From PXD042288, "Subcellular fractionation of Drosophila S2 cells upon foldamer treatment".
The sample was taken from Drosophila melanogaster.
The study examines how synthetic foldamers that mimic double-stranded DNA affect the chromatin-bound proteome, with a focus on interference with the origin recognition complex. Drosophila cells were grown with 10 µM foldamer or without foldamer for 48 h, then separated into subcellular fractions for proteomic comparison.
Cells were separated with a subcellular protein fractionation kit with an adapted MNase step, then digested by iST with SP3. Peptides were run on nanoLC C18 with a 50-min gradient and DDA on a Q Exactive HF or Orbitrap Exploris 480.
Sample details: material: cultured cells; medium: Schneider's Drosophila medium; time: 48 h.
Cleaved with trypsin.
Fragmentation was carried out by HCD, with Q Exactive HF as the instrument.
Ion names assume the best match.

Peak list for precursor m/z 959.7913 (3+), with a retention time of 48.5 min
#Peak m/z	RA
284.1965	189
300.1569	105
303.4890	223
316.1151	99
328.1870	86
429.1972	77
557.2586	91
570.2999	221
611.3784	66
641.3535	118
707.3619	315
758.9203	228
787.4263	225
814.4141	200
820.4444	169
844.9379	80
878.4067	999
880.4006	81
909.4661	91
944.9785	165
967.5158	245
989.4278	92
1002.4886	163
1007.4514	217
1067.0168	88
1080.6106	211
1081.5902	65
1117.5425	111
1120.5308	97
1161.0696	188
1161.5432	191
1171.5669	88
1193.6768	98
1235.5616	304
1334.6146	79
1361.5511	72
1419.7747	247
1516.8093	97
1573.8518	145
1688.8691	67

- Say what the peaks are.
  570.2999 → y6
707.3619 → y7 +H
820.4444 → y8 +I
967.5158 → y9 +F
1080.6106 → y10 +L
1193.6768 → y11 +L
1419.7747 → y13 +PE
1516.8093 → y14 +P
758.9203 → y14++
1573.8518 → y15 +G
787.4263 → y15++
1688.8691 → y16 +D
844.9379 → y16++
909.4661 → y17++ +E
944.9785 → y18++ +A
1002.4886 → y19++ +D
1067.0168 → y20++ +E
1117.5425 → y21++ +T
1161.0696 → y22++ +S
300.1569 → b3 +IGE
429.1972 → b4 +E
557.2586 → b5 +Q
1361.5511 → b13
316.1151 → GEE internal

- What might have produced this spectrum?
  #1 IGEEQSTEDAEDGPPELLFIHGGHTAK | 99%

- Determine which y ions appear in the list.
  y6, y7, y8, y9, y10, y11, y13, y14, y15, y16, y17, y18, y19, y20, y21 and y22.

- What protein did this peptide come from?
  Chromatin assembly factor 1 p55 subunit (Caf1-55, Q24572), residues 354 to 380.

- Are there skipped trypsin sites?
  No, none.